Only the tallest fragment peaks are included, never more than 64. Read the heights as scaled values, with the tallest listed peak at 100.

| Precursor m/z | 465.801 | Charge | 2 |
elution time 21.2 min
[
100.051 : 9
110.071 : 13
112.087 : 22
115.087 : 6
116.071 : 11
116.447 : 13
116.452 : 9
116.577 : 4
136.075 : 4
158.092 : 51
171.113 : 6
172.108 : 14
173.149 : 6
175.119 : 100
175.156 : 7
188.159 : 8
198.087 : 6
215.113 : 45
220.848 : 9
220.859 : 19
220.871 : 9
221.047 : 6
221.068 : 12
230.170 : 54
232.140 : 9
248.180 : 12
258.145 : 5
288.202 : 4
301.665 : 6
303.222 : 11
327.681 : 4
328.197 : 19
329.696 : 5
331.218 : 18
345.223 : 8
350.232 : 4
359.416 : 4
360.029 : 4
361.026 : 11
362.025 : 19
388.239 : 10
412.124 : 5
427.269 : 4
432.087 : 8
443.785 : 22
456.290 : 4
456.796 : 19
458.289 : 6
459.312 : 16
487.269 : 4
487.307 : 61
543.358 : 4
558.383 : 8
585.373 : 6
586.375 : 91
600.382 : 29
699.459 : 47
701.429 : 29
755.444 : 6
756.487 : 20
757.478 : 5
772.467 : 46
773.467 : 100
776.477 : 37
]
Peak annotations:
112.087  imm(R-NH3)
158.092  y1-NH3
171.113  LG internal
175.119  y1
215.113  y2-NH3
230.170  tag ion
232.140  y2
303.222  a1
328.197  y3-NH3
331.218  b1
345.223  y3
388.239  b2
427.269  y4-NH3
456.796  precursor-H2O 2+
459.312  a3
487.307  b3
543.358  y5
558.383  a4
586.375  b4
600.382  y6
699.459  b5
756.487  b6
Hits:
- (tmt)-TGVVLGR | 98%
Elemental formula: C38[13C]4H76N11[15N]O11 | Monoisotopic mass: 929.5861 Da | Intensity explained: 56% | Cleavages seen: 6 of 6 | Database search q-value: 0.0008 | Precursor neutral mass: 929.587 Da

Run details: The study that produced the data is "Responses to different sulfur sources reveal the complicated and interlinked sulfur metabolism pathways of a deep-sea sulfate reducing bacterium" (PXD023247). Taxon: Oceanidesulfovibrio marinus. The sample: run type: fraction series; strain: CS1; material: cells. Cleavage enzyme: trypsin. Setup: Q Exactive Plus, HCD.